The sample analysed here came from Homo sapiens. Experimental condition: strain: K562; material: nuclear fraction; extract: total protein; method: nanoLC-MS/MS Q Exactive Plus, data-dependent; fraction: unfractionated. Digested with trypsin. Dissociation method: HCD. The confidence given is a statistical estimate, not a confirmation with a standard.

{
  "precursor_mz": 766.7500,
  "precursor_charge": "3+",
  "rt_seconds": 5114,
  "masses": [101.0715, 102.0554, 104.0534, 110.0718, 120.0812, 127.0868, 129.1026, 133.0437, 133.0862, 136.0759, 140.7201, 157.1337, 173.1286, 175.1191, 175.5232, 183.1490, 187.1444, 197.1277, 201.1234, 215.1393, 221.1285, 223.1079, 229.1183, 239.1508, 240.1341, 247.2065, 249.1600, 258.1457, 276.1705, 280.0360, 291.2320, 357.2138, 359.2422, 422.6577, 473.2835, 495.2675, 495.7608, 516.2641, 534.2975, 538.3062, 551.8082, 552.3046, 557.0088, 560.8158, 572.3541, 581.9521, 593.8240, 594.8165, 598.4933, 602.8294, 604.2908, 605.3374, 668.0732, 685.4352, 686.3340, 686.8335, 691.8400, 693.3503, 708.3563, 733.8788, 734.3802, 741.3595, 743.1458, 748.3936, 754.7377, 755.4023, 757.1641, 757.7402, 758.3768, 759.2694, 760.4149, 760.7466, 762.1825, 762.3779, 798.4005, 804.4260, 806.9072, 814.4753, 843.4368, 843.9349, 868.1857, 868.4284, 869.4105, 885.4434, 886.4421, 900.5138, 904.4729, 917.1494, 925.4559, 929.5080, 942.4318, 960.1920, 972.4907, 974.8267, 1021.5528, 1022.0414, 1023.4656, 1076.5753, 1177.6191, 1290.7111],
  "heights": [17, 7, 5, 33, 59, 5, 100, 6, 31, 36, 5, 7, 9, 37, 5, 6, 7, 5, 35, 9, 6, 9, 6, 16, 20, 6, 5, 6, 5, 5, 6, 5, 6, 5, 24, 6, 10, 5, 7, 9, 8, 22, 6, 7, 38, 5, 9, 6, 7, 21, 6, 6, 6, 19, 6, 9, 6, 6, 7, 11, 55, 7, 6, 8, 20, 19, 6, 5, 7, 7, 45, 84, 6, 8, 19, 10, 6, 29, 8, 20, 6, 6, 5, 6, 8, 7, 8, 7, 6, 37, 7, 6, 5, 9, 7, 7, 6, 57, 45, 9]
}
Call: QKNIKHSGNITFDEIVNIAR as its M+1 isotope (0.90)
Modified residues: none
Molecular formula: C100H165N31O31
Matched intensity: 56%
Bond coverage: 11 of 19
From protein: Large ribosomal subunit protein uL11 (RPL12, P30050)
Location: 95-114
Organism: Homo sapiens
Measured neutral mass: 2297.228 Da (M+1 peak)
Order not shown by the fragments: Q1-K5, H6-N9, I18-A19
Peak annotations: 101.0715 -> a1, 102.0554 -> E immonium, 110.0718 -> H immonium, 120.0812 -> F immonium, 175.1191 -> y1, 187.1444 -> int(IT-CO), 197.1277 -> int(IT-H2O), 215.1393 -> int(IT), 239.1508 -> b2-H2O, 240.1341 -> b2-NH3, 359.2422 -> y3, 473.2835 -> y4, 495.2675 -> b9-H2O^2, 495.7608 -> b9-NH3^2, 551.8082 -> b10-H2O^2, 552.3046 -> b10-NH3^2, 560.8158 -> b10^2, 572.3541 -> y5, 602.8294 -> b11-NH3^2, 685.4352 -> y6, 733.8788 -> b13-NH3^2, 734.3802 -> b13-NH3^2 isotope, 760.4149 -> parent-H2O^3, 760.7466 -> parent-NH3^3, 798.4005 -> b14-NH3^2, 806.9072 -> b14^2, 814.4753 -> y7, 843.4368 -> y15^2, 843.9349 -> y15^2 isotope, 904.4729 -> b16-NH3^2, 929.5080 -> y8, 1076.5753 -> y9, 1177.6191 -> y10, 1290.7111 -> y11